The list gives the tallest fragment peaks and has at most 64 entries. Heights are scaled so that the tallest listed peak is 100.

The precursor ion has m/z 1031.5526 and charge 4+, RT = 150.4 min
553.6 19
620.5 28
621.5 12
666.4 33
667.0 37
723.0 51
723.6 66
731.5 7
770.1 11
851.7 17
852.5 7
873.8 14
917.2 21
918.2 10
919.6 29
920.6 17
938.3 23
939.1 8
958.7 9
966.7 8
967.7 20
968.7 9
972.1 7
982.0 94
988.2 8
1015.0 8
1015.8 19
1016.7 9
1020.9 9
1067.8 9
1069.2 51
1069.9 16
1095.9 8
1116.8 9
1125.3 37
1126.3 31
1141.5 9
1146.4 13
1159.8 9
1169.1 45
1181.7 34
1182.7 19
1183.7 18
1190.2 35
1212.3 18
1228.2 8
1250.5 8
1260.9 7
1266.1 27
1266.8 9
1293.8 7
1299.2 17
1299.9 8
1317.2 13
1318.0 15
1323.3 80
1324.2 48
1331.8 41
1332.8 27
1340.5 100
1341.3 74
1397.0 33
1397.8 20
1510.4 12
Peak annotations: 553.6 is y5^2, 620.5 is y3, 621.5 is y3 isotope, 666.4 is y7^2, 723.0 is y8^2, 731.5 is y4-NH3, 770.1 is b9^2, 851.7 is b10^2, 873.8 is y10^2, 917.2 is b11^2, 919.6 is b6, 920.6 is b6 isotope, 938.3 is y11^2, 967.7 is b12^2, 982.0 is y18^3, 1067.8 is b14^2, 1069.2 is y20^3, 1095.9 is y14^2, 1125.3 is b15^2, 1146.4 is y15^2, 1181.7 is b8, 1182.7 is b8 isotope, 1266.1 is y25^3, 1331.8 is y7, 1332.8 is y7 isotope, 1340.5 is b18^2, 1397.0 is b19^2
Rank 1: (tmt)-VNLFTDFDK(tmt)YMTISDEWDIPEK(tmt)QPFK(tmt)
ID confidence: 0.99
Precursor mass error: -0.5 ppm; Explained intensity: 52%; Cleavages seen: 14 of 25; Protein match: Eukaryotic translation initiation factor 3 subunit B (EIF3B, P55884); Protein positions: 263-288; Protein's organism: Homo sapiens; Stretches of unproven order: N2-D6, F7-D8, I13-S14, W17-D18, P20-E21, K22-Q23, P24-K26

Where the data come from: The sample material stems from Homo sapiens. Proteolytic enzyme: trypsin. Fragmentation by CID; spectra measured on Orbitrap Fusion Lumos. The fragment scans are low resolution (about ±0.5 m/z).